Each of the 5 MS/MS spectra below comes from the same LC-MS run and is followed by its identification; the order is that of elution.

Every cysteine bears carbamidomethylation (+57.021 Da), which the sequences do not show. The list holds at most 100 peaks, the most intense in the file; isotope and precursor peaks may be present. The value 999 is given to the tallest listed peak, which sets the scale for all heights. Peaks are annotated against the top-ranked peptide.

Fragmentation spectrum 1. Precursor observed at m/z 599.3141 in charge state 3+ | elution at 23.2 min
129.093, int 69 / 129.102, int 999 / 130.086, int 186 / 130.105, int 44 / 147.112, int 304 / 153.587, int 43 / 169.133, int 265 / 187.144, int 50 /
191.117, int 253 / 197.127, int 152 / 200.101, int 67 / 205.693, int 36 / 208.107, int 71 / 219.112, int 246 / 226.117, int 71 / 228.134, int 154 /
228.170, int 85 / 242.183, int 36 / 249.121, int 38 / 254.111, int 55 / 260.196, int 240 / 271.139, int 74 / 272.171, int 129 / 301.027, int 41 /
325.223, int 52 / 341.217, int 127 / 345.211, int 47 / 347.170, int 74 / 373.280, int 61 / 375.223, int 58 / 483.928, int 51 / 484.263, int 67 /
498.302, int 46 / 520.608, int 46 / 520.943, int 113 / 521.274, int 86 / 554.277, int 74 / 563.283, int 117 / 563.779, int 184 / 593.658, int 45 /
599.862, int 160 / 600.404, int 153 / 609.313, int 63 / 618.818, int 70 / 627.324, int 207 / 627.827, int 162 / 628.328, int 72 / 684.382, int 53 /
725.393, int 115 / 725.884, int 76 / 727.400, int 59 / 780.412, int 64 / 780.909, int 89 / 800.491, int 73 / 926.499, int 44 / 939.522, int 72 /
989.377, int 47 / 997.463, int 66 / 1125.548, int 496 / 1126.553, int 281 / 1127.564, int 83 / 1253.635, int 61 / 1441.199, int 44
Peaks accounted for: 147.112 = y1 | 345.211 = y3 | 727.400 = y6 | 1125.548 = y10 | 563.283 = y10²⁺ | 1253.635 = y11 | 627.324 = y11²⁺ | 725.393 = y13²⁺ | 483.928 = y13³⁺ | 219.112 = b2 | 347.170 = b3 | 129.102 = y1-H2O | 130.086 = y1-NH3 | 554.277 = y5-NH3 | 618.818 = y11-NH3²⁺ | 780.412 = y14-H2O²⁺ | 780.909 = y14-NH3²⁺ | 191.117 = a2 | 325.223 = int. PVK | 130.105 = y1-H2O 13C | 484.263 = y13³⁺ 13C | 627.827 = y11²⁺ 13C | 628.328 = y11²⁺ 13C2 | 1126.553 = y10 13C | 1127.564 = y10 13C2
Proposed peptide: FAQPVKPGEDRPEPTK [very likely]
PTMs: none
Mass error: -3.3 ppm
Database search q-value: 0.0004
Protein: Uncharacterized protein (NITMOv2_4067, A0A0K2GHQ1)
Residues: 33-48
Protein's organism: Nitrospira moscoviensis
Neutral mass: 1794.920 Da
Stretches of unproven order: F1-A2, P4-V5, P7-D10, R11-E13, P14-T15

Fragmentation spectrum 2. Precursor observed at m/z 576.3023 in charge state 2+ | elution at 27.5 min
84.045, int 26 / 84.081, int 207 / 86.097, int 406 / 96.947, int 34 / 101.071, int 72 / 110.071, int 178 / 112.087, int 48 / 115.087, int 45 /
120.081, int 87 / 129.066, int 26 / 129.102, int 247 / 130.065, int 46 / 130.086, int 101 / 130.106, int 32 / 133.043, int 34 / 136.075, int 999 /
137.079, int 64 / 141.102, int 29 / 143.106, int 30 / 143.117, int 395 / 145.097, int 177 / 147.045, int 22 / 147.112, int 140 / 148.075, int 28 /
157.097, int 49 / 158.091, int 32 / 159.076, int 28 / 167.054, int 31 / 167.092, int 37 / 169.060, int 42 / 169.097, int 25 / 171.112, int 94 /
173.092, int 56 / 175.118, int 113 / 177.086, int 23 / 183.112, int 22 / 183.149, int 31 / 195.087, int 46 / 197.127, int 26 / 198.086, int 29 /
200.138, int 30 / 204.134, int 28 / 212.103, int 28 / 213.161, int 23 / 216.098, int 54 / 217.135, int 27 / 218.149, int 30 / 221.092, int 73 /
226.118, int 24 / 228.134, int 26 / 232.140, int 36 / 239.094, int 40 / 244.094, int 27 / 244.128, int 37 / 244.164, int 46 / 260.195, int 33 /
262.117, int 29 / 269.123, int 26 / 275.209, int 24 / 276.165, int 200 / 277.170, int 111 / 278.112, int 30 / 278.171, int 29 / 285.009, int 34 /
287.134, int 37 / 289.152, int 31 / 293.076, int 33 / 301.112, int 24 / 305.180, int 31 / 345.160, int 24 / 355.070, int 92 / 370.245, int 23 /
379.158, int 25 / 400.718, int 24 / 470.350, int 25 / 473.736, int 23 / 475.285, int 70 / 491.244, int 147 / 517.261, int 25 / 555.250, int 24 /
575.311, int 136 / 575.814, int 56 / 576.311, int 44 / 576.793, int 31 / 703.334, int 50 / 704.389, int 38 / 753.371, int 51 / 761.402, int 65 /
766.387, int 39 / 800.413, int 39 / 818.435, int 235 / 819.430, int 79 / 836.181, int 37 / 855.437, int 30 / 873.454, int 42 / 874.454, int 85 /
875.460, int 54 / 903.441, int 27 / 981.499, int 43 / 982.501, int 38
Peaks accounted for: 147.112 = y1 | 260.195 = y2 | 475.285 = y4 | 704.389 = y6 | 761.402 = y7 | 818.435 = y8 | 981.499 = y9 | 171.112 = b2 | 129.102 = y1-H2O | 130.086 = y1-NH3 | 370.245 = y3-H2O | 800.413 = y8-H2O | 400.718 = y8-H2O²⁺ | 143.117 = a2 | 159.076 = int. GT | 198.086 = int. QS-H2O | 216.098 = int. QS | 221.092 = int. YG | 269.123 = int. GTQ-H2O | 278.112 = int. YGG | 287.134 = int. GTQ | 379.158 = int. YGGT | 84.045 = Imm-Q-NH3 | 84.081 = Imm-K-NH3 | 86.097 = Imm-L/I | 101.071 = Imm-Q | 136.075 = Imm-Y | 130.106 = y1-H2O 13C | 137.079 = Imm-Y 13C | 982.501 = y9 13C
Proposed peptide: GLYGGTQSQLK [near certain]
PTMs: none
Mass error: -7.1 ppm
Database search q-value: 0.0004
Protein: Peptidoglycan glycosyltransferase RodA (mrdB, A0A0K2G9N1)
Residues: 249-259
Protein's organism: Nitrospira moscoviensis
Neutral mass: 1150.590 Da
Stretches of unproven order: G1-L2, T6-Q7, S8-Q9

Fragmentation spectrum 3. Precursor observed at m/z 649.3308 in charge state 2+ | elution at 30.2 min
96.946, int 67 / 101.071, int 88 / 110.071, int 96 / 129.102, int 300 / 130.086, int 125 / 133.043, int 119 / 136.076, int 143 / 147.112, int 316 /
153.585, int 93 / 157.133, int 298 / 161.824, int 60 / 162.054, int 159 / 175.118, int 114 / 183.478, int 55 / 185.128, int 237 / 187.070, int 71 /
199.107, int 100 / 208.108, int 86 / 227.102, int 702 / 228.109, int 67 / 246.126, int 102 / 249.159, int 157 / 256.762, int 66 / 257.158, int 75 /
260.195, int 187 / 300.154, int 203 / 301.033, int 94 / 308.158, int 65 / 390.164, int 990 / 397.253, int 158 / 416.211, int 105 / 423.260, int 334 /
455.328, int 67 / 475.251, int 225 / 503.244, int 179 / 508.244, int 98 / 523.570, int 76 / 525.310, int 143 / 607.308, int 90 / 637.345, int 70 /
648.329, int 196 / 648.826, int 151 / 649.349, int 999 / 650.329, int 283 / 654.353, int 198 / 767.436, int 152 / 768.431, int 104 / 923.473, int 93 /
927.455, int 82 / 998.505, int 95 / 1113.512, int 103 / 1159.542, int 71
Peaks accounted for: 147.112 = y1 | 260.195 = y2 | 397.253 = y3 | 525.310 = y5 | 654.353 = y6 | 767.436 = y7 | 927.455 = y8 | 998.505 = y9 | 185.128 = b2 | 300.154 = b3 | 129.102 = y1-H2O | 130.086 = y1-NH3 | 157.133 = a2 | 110.071 = Imm-H | 133.043 = Imm-C(cam)
Proposed peptide: IADACIEGAHLK [near certain]
PTMs: only the fixed ones
Mass error: -2.0 ppm
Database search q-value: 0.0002
Protein: Small ribosomal subunit protein uS2 (rpsB, A0A0K2GB56)
Residues: 217-228
Protein's organism: Nitrospira moscoviensis
Neutral mass: 1296.647 Da
Stretches of unproven order: I1-A2, G8-A9

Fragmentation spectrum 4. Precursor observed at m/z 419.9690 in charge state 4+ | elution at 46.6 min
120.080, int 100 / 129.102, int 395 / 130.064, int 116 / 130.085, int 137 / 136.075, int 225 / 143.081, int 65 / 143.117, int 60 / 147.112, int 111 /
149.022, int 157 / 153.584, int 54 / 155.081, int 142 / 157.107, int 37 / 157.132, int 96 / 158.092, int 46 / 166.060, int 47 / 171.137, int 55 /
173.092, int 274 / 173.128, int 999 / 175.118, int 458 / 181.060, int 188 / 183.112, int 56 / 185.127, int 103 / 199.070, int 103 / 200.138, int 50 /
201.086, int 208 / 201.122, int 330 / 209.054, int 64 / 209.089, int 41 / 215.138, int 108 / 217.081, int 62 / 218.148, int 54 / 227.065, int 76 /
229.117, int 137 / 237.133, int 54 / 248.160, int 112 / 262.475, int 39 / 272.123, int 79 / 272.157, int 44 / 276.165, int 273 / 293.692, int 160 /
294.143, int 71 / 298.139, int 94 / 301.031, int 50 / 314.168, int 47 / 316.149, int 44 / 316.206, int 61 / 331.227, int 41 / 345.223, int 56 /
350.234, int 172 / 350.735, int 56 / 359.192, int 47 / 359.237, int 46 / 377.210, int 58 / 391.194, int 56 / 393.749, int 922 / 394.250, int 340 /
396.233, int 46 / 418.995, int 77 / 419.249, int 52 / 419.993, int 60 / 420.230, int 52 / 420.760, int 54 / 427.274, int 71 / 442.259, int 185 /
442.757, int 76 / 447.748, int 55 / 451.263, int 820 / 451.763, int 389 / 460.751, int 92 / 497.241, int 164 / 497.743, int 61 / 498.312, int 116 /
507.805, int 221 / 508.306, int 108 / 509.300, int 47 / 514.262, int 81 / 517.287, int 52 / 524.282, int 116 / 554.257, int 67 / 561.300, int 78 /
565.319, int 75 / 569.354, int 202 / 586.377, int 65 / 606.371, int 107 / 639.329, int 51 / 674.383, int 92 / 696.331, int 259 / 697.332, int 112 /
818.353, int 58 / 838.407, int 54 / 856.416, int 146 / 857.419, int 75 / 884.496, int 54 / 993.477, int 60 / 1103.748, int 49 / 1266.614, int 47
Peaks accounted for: 147.112 = y1 | 248.160 = y2 | 514.262 = y4 | 856.416 = y8 | 993.477 = y9 | 497.241 = y9²⁺ | 201.122 = b2 | 272.157 = b3 | 129.102 = y1-H2O | 130.085 = y1-NH3 | 359.192 = y3-H2O | 391.194 = y7-H2O²⁺ | 838.407 = y8-H2O | 183.112 = b2-H2O | 173.128 = a2 | 272.123 = int. AEA | 497.743 = y9²⁺ 13C | 857.419 = y8 13C
Proposed peptide: SLAEALVHGGIDHETK [near certain]
PTMs: none
Mass error: -3.6 ppm
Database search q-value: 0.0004
Protein: CTP synthase (pyrG, A0A0K2GFH0)
Residues: 306-321
Protein's organism: Nitrospira moscoviensis
Neutral mass: 1675.847 Da
Stretches of unproven order: S1-L2, E4-V7, G9-D12, H13-E14

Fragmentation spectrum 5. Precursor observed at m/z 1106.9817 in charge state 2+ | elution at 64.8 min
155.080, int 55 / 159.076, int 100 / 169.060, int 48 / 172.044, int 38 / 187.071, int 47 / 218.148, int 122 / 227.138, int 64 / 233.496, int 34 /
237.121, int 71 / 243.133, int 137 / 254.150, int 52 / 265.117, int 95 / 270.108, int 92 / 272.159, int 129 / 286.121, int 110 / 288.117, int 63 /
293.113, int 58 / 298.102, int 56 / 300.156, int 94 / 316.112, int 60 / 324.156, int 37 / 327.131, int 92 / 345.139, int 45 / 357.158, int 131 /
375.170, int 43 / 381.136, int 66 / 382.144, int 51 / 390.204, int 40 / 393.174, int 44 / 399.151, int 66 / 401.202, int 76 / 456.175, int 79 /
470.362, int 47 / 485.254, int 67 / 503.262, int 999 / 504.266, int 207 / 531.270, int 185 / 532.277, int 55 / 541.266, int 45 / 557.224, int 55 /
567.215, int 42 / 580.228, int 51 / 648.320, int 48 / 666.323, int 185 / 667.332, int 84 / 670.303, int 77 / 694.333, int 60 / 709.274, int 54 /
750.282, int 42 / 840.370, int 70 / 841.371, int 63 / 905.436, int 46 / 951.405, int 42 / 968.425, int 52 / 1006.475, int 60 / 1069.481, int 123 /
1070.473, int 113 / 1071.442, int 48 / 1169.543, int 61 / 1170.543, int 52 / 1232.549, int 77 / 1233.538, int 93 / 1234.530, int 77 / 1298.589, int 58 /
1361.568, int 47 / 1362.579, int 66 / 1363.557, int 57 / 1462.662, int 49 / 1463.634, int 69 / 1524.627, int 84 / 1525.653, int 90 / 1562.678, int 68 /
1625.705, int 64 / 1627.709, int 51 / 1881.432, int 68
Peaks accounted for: 531.270 = y5 | 694.333 = y6 | 1233.538 = y10 | 1362.579 = y11 | 1525.653 = y12 | 159.076 = b2 | 272.159 = b3 | 401.202 = b4 | 1006.475 = y9-CH4SO | 1169.543 = y10-CH4SO | 1298.589 = y11-CH4SO | 254.150 = b3-H2O | 670.303 = b7-H2O | 532.277 = y5 13C | 1170.543 = y10-CH4SO 13C
Proposed peptide: SAIEGETYEYTQM(ox)YPGMAR [very likely]
PTMs: oxidation on M13
Mass error: +1.6 ppm
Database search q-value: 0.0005
Protein: Rubrerythrin (rbr, A0A0K2GF07)
Residues: 86-104
Protein's organism: Nitrospira moscoviensis
Neutral mass: 2211.949 Da
Stretches of unproven order: S1-A2, G5-T7, Y10-M13, P15-R19

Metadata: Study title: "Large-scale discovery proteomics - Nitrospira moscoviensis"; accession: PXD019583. Source species: Nitrospira moscoviensis. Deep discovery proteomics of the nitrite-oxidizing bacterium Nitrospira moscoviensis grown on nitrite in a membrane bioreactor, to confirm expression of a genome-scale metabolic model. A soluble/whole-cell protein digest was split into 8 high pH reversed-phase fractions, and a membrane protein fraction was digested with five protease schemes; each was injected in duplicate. The sample: run type: fraction series; strain: M-1; genome: NZ_CP011801.1; material: cells; medium: NOB mineral salts medium with nitrite; setting: membrane bioreactor, steady state; extract: soluble protein fraction, high pH reversed-phase fractionated; fraction: high pH fraction 3. The digesting enzyme was trypsin. The mass spectrometer used for acquisition was Q Exactive.